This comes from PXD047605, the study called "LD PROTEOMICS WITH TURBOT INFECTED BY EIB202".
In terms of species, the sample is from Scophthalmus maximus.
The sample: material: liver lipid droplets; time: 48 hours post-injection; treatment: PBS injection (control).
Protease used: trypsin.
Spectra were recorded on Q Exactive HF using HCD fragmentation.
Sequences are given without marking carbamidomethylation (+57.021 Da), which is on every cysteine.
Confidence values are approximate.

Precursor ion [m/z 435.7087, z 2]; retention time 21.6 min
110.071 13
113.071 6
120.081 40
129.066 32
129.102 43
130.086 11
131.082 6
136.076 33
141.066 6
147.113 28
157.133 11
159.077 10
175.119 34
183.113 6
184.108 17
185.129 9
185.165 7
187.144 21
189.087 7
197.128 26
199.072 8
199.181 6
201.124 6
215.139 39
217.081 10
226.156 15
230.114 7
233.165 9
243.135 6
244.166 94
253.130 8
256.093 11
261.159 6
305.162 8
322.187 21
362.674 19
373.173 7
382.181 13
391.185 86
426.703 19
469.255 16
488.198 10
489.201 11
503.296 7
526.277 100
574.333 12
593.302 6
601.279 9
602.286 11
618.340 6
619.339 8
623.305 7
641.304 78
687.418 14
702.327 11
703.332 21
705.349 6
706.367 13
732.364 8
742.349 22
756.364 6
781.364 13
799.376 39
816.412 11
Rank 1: AGTDGFFR - confident, 99%
Calculated mass: 869.4032 Da; Backbone bonds with an ion: 7 of 7; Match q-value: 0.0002; Order taken from the database: none
Fragment annotation: y4 at 526.277 | y7-18^2 at 391.185 | y5 at 641.304 | Imm-F at 120.081 | y7 at 799.376 | y1 at 175.119 | b2 at 129.066 | y6 at 742.349 | y2 at 322.187 | parent-18^2 at 426.703 | y6-18^2 at 362.674 | y3 at 469.255 | y7-18 at 781.364 | internal GT at 159.077 | internal TD at 217.081 | internal TD-18 at 199.072 | y2-17 at 305.162 | b3 at 230.114 | internal TD-28 at 189.087 | internal GT-28 at 131.082 | internal GT-18 at 141.066